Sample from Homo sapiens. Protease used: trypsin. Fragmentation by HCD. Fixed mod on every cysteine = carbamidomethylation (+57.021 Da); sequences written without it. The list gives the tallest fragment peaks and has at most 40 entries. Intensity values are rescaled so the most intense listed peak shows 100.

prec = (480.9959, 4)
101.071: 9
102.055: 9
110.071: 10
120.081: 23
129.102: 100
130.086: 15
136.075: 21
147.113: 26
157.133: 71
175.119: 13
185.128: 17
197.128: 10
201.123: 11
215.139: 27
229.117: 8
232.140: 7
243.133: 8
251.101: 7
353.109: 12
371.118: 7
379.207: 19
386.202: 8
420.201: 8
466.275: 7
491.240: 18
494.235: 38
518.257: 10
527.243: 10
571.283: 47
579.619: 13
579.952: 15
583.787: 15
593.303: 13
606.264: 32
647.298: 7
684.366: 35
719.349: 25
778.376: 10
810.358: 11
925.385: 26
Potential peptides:
1. ALAREVDLKDYEDQQK	high, 99%
Chemical formula: C82H133N23O30
Calculated monoisotopic mass: 1919.9589 Da
Precursor error: -2.3 ppm
Matched intensity: 49%
Species: Homo sapiens
Precursor neutral mass: 1919.954 Da
Residues the ladder does not order: A1-L2, A3-D7, D13-Q15
Fragment ions:
101.071: 9 Imm-Q
102.055: 9 Imm-E
110.071: 10 ?
120.081: 23 ?
129.102: 100 y1-H2O
130.086: 15 y1-NH3
136.075: 21 Imm-Y
147.113: 26 y1
157.133: 71 a2
175.119: 13 ?
185.128: 17 b2
197.128: 10 ?
201.123: 11 ?
215.139: 27 ?
229.117: 8 ?
232.140: 7 ?
243.133: 8 ?
251.101: 7 ?
353.109: 12 ?
371.118: 7 ?
379.207: 19 ?
386.202: 8 y3-NH3
420.201: 8 ?
466.275: 7 ?
491.240: 18 ?
494.235: 38 ?
518.257: 10 y4
527.243: 10 y8++
571.283: 47 ?
579.619: 13 y14+++
579.952: 15 y14+++ isotope
583.787: 15 y9++
593.303: 13 ?
606.264: 32 ?
647.298: 7 y5
684.366: 35 ?
719.349: 25 ?
778.376: 10 ?
810.358: 11 y6
925.385: 26 y7